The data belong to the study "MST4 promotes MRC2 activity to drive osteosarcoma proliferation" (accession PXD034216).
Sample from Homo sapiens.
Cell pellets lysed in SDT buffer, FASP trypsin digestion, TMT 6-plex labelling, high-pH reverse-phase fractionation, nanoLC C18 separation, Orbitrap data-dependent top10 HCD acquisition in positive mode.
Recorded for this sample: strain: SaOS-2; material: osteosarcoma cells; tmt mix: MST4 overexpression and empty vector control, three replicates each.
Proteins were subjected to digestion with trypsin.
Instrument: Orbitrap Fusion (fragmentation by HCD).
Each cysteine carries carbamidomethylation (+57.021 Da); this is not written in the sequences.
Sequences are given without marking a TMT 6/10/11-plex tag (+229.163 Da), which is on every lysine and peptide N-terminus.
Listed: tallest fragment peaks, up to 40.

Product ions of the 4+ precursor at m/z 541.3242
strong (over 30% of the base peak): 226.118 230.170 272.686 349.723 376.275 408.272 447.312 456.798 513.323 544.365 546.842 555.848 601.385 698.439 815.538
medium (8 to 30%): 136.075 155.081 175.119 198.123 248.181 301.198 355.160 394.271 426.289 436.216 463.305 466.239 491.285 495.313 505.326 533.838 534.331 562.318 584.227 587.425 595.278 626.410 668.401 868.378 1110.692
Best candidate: KVEPPTPQEPGPAK, very strong
Molecular formula: C90[13C]12H167N20[15N]3O27
Theoretical neutral mass: 2161.2715 Da
Precursor error: -1.8 ppm
Cleavages seen: 11 of 13
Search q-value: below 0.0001
Protein: Myosin phosphatase Rho-interacting protein (MPRIP, Q6WCQ1)
Taxon: Homo sapiens
Order not shown by the fragments: V2-E3, P7-Q8
Annotation: 555.85 = b6²⁺ | 230.17 = intact tag | 456.80 = b4²⁺ | 408.27 = b3²⁺ | 376.28 = y1 | 601.39 = y4 | 272.69 = y3²⁺ | 698.44 = y5 | 226.12 = internal-PQ | 447.31 = y2 | 544.37 = y3 | 815.54 = b3 | 349.72 = y5²⁺ | 546.84 = b6-H2O²⁺ | 155.08 = internal-PG | 355.16 = internal-PQE | 1110.69 = b6 | 505.33 = b5²⁺ | 587.43 = b1 | 668.40 = b8²⁺ | 301.20 = y4²⁺ | 198.12 = internal-PQ-CO